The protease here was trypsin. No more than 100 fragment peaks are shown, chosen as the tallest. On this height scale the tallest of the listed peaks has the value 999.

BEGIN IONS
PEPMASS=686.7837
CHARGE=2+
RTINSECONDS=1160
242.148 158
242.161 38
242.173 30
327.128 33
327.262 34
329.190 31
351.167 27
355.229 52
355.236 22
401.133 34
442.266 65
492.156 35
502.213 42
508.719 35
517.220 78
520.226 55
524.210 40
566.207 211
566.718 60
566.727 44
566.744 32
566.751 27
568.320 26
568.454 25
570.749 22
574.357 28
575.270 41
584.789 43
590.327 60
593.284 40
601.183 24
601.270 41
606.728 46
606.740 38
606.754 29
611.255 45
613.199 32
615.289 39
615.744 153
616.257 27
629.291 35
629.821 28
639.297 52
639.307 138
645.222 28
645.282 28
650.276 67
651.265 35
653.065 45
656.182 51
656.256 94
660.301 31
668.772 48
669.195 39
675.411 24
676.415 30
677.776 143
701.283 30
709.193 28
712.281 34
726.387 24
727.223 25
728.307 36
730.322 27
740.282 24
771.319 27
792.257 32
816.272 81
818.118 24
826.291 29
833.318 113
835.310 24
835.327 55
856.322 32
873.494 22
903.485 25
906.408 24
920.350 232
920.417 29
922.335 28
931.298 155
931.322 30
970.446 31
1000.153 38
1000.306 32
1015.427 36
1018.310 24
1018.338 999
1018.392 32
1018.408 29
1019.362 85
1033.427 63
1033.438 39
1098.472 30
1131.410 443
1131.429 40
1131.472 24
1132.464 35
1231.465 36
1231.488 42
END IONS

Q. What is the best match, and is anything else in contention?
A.
1. AAVLSDS[+79.9663]EDEEK: near certain

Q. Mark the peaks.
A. 242.15 b3+; 355.24 b4+; 442.27 b5+; 502.21 y4-H2O+; 517.22 y9-H3PO4++; 520.23 y4+; 566.21 y9++; 566.75 y10-H3PO4++; 606.74 y10-H2O++; 615.74 y10++; 651.27 y11++; 677.78 parent-H2O++; 816.27 y6+; 833.32 y7-H3PO4+; 835.33 b8-H2O+; 920.35 y8-H3PO4+; 931.30 y7+; 1000.31 y8-H2O+; 1018.34 y8+; 1033.43 y9-H3PO4+; 1131.41 y9+

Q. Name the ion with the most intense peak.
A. The signal at m/z 1018.338 is annotated y8+: the last 8 residues (SDSEDEEK), charge 1+.

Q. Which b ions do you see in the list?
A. b3, b4 and b5.